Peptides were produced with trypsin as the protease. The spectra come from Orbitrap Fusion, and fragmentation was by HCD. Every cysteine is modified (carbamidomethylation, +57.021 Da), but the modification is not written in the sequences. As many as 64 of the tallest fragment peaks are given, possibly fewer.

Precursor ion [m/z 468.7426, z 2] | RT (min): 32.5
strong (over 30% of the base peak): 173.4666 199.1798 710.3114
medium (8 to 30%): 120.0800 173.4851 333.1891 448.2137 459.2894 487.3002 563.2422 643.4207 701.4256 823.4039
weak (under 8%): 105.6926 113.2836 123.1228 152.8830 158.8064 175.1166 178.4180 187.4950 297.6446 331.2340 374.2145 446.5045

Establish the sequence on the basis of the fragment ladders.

The precursor sits at m/z 468.7426 with charge 2+, so the neutral mass is 935.471 Da.

Take water plus a proton (19.018) as the start and read the y series from the C-terminus:
y1 175.1166: +156.0988 = R
y3 333.1891: +158.0725 = a gap that may be A + S, or G + T (this step gives no order)
y4 448.2137: +115.0246 = D
y5 563.2422: +115.0285 = D
y6 710.3114: +147.0692 = F
y7 823.4039: +113.0925 = L/I
Step from the final y ion to the whole peptide (MH+): 113.07 = L/I

Sequence with mass gaps: LLFDD<158.0725>R. Mass does not tell L from I, so L stands for either.

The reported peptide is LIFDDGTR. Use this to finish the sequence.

GT weighs 158.069, for the gap of 158.0725.
The peptide's calculated mass is 935.471 Da.

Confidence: 0.99
Assigned peaks: y1+ (175.1166); y3+ (333.1891); y4+ (448.2137); y5+ (563.2422); y6+ (710.3114); y7+ (823.4039); a2+ (199.1798); imm. F (120.0800)